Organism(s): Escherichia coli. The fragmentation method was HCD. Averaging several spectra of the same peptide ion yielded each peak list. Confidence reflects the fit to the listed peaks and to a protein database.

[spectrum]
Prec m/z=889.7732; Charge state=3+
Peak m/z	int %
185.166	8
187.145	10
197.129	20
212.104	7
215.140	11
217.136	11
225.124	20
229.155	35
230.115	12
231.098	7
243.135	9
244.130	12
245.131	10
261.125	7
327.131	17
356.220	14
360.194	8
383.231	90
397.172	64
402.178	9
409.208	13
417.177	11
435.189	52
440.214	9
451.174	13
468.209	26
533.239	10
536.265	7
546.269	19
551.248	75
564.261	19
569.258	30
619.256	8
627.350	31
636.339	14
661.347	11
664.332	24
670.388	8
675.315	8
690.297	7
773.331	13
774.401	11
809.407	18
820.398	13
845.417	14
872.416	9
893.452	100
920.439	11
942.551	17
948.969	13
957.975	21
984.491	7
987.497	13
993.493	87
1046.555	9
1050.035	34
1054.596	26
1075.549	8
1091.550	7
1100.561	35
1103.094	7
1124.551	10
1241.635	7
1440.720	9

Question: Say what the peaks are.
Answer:
187.145 → internal-TI-CO
197.129 → a2
212.104 → internal-GAT-H2O
215.140 → internal-TI
225.124 → b2
230.115 → internal-GAT
243.135 → internal-LE
244.130 → y2-H2O
261.125 → internal-PY
397.172 → b4
409.208 → y3
440.214 → a5
468.209 → b5
546.269 → y4
551.248 → b6-H2O
569.258 → b6
664.332 → b7-H2O
675.315 → y5
809.407 → y13 2+
845.417 → y7
893.452 → y15 2+
948.969 → y16-H2O 2+
957.975 → y16 2+
984.491 → y17-H2O 2+
993.493 → y17 2+
1050.035 → y18 2+
1091.550 → y19-H2O 2+
1100.561 → y19 2+

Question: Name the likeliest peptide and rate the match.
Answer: Q[Gln->pyro-Glu]LN[Deamidated]GATIAEPAPYRDIQGLEHFDK, very high